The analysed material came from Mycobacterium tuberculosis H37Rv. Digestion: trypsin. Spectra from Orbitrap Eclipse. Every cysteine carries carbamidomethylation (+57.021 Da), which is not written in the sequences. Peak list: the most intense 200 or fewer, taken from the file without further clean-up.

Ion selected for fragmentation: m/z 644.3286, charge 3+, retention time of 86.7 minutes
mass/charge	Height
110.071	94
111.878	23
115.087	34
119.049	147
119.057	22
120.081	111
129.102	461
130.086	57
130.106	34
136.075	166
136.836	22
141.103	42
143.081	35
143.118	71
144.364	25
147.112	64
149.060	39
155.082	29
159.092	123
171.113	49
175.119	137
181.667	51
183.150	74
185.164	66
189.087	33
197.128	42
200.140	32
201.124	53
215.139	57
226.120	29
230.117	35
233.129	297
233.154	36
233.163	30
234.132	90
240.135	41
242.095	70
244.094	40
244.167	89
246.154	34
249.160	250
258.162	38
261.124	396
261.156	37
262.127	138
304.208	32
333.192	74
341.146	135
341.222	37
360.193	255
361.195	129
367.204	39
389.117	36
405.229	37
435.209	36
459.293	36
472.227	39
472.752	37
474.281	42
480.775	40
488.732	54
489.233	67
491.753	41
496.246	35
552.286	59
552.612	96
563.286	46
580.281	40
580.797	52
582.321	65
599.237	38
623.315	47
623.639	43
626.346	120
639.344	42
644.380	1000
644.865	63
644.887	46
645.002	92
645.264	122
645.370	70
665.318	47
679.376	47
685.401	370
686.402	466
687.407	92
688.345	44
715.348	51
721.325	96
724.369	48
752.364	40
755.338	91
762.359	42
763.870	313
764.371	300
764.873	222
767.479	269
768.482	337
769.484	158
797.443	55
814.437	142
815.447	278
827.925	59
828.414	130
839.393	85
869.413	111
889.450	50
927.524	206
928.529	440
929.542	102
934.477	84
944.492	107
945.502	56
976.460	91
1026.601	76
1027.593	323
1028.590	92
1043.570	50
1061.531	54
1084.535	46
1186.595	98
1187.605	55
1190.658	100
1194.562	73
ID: YIKPGGEPIHDVEYWK, very strong, 99%
Chemical formula: C92H131N21O25 | Monoisotopic mass: 1929.9625 Da | Error: +0.8 ppm | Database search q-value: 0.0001 | Protein match: Polyketide synthase Pks13 (pks13, I6X8D2) | Residues: 945-960 | Organism: Mycobacterium tuberculosis | Order taken from the database: Y1-I2, G5-E7, P8-I9, V12-E13
Peak labels: 110.071 imm(H) | 129.102 y1-H2O | 130.086 y1-NH3 | 130.106 y1-H2O M+1 | 136.075 imm(Y) | 147.112 y1 | 159.092 imm(W) | 249.160 a2 | 333.192 y2 | 488.732 y7²⁺ | 489.233 y7²⁺ M+1 | 496.246 y3 | 715.348 y12²⁺ | 724.369 y5 | 763.870 y13²⁺ | 764.371 y13²⁺ M+1 | 764.873 y13²⁺ M+2 | 827.925 y14²⁺ | 839.393 y6 | 976.460 y7 | 1186.595 y9 | 1187.605 y9 M+1